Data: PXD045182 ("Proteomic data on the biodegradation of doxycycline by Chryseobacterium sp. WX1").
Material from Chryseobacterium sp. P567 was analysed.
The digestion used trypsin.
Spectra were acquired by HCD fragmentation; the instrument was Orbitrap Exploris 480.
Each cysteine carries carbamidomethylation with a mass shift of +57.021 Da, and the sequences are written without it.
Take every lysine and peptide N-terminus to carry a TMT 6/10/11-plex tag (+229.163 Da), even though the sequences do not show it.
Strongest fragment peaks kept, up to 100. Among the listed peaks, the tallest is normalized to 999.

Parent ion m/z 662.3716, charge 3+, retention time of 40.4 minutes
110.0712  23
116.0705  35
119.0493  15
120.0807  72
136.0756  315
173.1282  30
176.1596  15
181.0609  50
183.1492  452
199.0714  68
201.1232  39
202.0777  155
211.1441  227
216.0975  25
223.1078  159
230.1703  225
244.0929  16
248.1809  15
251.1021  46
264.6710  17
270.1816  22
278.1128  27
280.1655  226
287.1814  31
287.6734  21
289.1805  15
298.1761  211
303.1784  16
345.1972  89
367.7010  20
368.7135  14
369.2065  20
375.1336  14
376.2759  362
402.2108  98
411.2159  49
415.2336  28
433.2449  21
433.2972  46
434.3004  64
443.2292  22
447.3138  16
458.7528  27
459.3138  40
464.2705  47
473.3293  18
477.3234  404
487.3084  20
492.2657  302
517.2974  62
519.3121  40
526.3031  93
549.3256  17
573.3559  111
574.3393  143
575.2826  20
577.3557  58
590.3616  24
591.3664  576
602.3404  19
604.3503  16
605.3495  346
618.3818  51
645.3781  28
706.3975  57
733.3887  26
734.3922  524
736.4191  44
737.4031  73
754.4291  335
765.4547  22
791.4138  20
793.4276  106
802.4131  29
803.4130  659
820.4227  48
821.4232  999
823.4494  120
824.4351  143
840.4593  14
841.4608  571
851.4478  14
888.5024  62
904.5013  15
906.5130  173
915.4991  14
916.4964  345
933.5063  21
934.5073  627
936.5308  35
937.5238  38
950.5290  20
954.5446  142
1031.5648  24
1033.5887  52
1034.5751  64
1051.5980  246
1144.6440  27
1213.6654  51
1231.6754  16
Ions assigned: b5 = 821.4232 | b5-H2O = 803.4130 | b6 = 934.5073 | y3 = 591.3664 | y5 = 841.4608 | b4 = 734.3922 | internal LP-CO = 183.1492 | y2 = 477.3234 | y1 = 376.2759 | b3 = 605.3495 | b6-H2O = 916.4964 | y4 = 754.4291 | immonium Y = 136.0756 | b2 = 492.2657 | y7 = 1051.5980 | internal LP = 211.1441 | internal SLP-H2O = 280.1655 | cleaved tag = 230.1703 | internal SLP = 298.1761 | a6 = 906.5130 | internal SY-CO = 223.1078 | y5-NH3 = 824.4351 | y3-NH3 = 574.3393 | y6 = 954.5446 | y5-H2O = 823.4494 | y3-H2O = 573.3559 | a5 = 793.4276 | y7^2+ = 526.3031 | b1 = 345.1972 | y4-NH3 = 737.4031 | immonium F = 120.0807 | y7-NH3 = 1034.5751 | y7-H2O^2+ = 517.2974 | a3 = 577.3557 | a4 = 706.3975 | y7-H2O = 1033.5887 | b9-H2O = 1213.6654 | a2 = 464.2705 | internal SY = 251.1021 | y4-H2O = 736.4191 | y2-H2O = 459.3138 | internal SL = 201.1232 | y6-NH3 = 937.5238 | y6-H2O = 936.5308 | y3-H2O^2+ = 287.1814 | internal SL-CO = 173.1282 | internal YN = 278.1128 | b8 = 1144.6440 | internal NT = 216.0975 | b7 = 1031.5648 | y3-NH3^2+ = 287.6734 | y4-NH3^2+ = 369.2065 | internal PLSYN = 575.2826 | b9 = 1231.6754 | y4-H2O^2+ = 368.7135
ID: DFIESLPLSYNTK, probability 0.99
Elemental formula: C86[13C]8H147N17[15N]2O27
Explained intensity: 88%
Bond coverage: 12 of 12
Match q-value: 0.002
Protein match: Peptidase domain-containing ABC transporter (EU348_20235, A0A411DSP6)
Residues: 608-620
Neutral mass: 1984.093 Da
Order taken from the database: none